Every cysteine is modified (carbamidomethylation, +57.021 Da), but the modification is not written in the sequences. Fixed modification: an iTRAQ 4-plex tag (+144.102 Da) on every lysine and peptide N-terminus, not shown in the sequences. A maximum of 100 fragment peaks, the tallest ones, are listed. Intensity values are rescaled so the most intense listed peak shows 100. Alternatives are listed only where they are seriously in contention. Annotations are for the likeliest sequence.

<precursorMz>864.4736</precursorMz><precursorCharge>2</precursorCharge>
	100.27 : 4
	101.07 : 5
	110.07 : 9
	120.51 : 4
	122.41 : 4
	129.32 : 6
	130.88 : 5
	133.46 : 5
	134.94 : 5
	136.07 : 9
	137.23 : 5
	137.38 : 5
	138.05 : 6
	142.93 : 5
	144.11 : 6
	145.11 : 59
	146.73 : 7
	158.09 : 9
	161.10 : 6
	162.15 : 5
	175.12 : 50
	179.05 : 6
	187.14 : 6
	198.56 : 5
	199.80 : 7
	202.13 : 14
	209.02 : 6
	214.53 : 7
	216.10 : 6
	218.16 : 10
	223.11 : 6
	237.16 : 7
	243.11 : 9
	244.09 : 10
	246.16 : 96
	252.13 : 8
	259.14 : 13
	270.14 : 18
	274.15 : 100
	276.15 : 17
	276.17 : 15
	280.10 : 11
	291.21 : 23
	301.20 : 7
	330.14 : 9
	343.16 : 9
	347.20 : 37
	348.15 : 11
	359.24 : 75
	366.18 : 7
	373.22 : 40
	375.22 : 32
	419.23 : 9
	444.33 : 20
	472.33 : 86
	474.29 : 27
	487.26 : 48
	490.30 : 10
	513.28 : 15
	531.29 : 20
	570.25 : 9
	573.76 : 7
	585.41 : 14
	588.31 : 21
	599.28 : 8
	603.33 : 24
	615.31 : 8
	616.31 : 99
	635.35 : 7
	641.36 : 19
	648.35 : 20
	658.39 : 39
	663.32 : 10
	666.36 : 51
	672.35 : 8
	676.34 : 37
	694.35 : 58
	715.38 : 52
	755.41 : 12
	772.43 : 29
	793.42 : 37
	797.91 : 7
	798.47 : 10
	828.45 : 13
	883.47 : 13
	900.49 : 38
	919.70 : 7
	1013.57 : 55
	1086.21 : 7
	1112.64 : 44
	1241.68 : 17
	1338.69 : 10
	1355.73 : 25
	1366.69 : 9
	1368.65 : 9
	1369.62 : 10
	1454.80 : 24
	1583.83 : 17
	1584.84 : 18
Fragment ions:
101.07 Q immonium
145.11 cleaved tag
158.09 y1-NH3
175.12 y1
216.10 int. NE-CO
243.11 int. QN
244.09 int. NE
246.16 a1
252.13 int. PAT-H2O
259.14 y2-NH3
270.14 int. PAT
274.15 b1
276.17 y2
343.16 int. VNE
373.22 b2
487.26 b3
490.30 y4
588.31 a4
599.28 b4-NH3
616.31 b4
641.36 y6-NH3
658.39 y6
715.38 b5
755.41 y7-NH3
772.43 y7
828.45 b6
883.47 y8-NH3
900.49 y8
1013.57 y9
1112.64 y10
1241.68 y11
1338.69 y12-NH3
1355.73 y12
1454.80 y13
Likeliest peptide: EVNEVIQNPATITR [0.99]
Modifications: only the fixed ones | Elemental formula: C71[13C]3H126N21[15N]O25 | Calculated monoisotopic mass: 1726.9335 Da | Mass error: -0.5 ppm | Explained intensity: 52% | Protein: E3 ubiquitin-protein ligase ARIH1 (Arih1, Q9Z1K5) | Organism: Mus musculus | Order not fixed by the main ion series: P9-A10, T11-I12

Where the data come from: This one is from Mus musculus. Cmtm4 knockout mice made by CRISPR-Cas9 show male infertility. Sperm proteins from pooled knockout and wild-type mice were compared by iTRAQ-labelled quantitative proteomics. Recorded for this sample: material: sperm; itraq mix: Cmtm4 knockout and wild type. Proteolysis was carried out with trypsin. Acquired on Q Exactive.